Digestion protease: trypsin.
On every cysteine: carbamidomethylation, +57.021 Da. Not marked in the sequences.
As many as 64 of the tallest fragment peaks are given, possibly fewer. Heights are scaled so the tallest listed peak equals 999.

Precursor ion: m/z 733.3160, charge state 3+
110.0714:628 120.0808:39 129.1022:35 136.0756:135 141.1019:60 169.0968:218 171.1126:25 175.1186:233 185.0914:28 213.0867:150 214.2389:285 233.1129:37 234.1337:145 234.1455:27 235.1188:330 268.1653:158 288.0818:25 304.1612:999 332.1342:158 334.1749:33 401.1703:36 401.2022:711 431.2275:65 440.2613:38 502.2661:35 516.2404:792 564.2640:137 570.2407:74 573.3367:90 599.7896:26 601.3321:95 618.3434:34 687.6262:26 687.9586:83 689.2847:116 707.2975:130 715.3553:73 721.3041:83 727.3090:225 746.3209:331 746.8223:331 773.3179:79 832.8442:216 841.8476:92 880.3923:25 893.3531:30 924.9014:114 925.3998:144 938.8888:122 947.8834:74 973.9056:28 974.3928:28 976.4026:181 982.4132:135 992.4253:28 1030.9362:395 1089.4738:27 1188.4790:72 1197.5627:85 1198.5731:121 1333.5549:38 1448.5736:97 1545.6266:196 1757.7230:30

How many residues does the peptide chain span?
The peptide is 18 residues long.

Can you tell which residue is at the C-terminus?
R, arginine.

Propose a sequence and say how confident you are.
HPDIEDMRDISEEDPDER (firm, 99%)

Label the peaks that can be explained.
{"110.0714": "imm. H", "175.1186": "y1", "185.0914": "int(PD-CO)", "213.0867": "int(PD)", "235.1188": "b2", "304.1612": "y2", "332.1342": "b3-H2O", "516.2404": "y4", "570.2407": "int(PDIED)", "687.6262": "y17+++", "689.2847": "b6-H2O", "707.2975": "b6", "727.3090": "prec-H2O+++", "746.3209": "y12++", "746.8223": "y12++ isotope", "832.8442": "b14-H2O++", "841.8476": "b14++", "924.9014": "y15++", "925.3998": "y15++ isotope", "938.8888": "b16-H2O++", "947.8834": "b16++", "973.9056": "y16-NH3++", "982.4132": "y16++", "1030.9362": "y17++", "1089.4738": "y9"}